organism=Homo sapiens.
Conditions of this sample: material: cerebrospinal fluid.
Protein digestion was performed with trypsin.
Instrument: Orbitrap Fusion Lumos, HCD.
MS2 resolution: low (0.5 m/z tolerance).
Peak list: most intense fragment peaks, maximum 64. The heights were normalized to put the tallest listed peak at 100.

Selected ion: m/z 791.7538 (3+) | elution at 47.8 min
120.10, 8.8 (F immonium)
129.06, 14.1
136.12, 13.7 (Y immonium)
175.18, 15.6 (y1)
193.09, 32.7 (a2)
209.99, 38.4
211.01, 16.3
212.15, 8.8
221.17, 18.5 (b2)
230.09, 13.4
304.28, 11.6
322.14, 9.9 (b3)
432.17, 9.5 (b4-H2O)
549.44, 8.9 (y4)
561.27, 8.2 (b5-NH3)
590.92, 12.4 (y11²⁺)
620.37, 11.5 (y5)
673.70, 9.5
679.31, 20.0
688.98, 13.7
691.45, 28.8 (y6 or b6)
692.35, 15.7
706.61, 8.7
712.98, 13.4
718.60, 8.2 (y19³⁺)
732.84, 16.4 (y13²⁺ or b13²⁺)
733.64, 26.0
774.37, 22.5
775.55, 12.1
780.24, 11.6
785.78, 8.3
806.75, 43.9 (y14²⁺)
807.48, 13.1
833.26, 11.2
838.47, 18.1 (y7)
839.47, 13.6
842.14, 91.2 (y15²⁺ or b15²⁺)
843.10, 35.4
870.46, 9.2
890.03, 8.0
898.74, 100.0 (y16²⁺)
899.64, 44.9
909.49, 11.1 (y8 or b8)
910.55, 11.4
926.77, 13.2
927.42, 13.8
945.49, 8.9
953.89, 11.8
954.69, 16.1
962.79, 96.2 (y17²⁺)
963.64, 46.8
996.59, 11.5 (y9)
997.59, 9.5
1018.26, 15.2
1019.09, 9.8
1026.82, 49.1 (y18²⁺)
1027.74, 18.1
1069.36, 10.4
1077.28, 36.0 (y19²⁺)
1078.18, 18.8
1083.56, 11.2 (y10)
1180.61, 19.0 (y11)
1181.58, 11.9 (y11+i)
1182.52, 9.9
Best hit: GYTQQLAFRQPSSAFAAFVKR
Confidence in the match: high, 99%
Modified residues: none
Calculated monoisotopic mass: 2372.2389 Da
Mass error: +0.3 ppm
Intensity explained: 53%
Bond coverage: 12 of 20
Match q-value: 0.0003
Species: Homo sapiens
Observed mass: 2372.240 Da
Order taken from the database: G1-Y2, L6-A7, F8-Q10, S13-A14, F15-A16, F18-K20